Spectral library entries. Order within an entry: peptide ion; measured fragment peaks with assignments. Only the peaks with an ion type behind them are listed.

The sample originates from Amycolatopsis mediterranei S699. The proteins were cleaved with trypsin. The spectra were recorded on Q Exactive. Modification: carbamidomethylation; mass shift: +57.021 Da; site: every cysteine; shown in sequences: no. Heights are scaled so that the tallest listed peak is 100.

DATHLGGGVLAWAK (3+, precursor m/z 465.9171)
110.071	23	immonium H
129.102	29	y1-H2O
147.113	23	y1
159.078	31	a2
159.091	47	immonium W
218.150	64	y2
239.113	17	internal TH
404.228	53	y3
425.174	27	b4
475.268	97	y4
588.346	99	y5
709.323	100	b8
808.387	29	b9
Certainty: confident, 99%